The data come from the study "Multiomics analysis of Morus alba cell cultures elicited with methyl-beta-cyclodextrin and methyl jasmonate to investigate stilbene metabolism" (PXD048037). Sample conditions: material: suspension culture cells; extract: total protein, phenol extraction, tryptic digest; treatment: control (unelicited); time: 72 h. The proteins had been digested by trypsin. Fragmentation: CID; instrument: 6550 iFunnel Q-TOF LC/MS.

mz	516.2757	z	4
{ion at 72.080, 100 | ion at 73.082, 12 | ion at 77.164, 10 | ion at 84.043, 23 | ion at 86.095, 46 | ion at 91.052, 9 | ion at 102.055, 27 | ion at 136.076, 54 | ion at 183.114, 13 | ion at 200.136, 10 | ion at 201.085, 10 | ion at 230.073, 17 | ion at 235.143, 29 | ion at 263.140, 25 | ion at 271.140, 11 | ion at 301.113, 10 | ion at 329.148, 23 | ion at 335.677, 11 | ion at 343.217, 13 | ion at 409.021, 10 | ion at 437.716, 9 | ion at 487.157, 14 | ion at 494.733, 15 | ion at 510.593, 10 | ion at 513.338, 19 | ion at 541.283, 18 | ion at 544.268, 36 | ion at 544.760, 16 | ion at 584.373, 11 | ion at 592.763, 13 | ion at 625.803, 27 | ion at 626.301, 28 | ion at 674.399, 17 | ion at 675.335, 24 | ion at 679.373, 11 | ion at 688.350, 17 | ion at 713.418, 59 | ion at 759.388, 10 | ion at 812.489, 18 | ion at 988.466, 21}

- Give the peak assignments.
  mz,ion
541.283,y5
688.350,y6
759.388,y7
437.716,y8++
988.466,y9
494.733,y9++
544.268,y10++
625.803,y11++
675.335,y12++
513.338,b5
584.373,b6
713.418,b7
812.489,b8
335.677,y6-H2O++
201.085,internal AE
235.143,internal VY-CO
263.140,internal VY
301.113,internal NDA
72.080,immonium V
84.043,immonium E-H2O
86.095,immonium L/I
102.055,immonium E
136.076,immonium Y
73.082,immonium V M+1
626.301,y11++ M+1

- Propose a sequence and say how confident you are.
  * KLASLAEVYVNDAFGTAHR | 99%

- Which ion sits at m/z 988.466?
  m/z 988.466, ion y9, the last 9 residues (NDAFGTAHR), charge 1+.

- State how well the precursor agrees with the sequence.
  The calculated m/z equals 516.2734; accordingly, the error equals +4.5 ppm.

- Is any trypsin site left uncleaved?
  1 left uncut: after K1.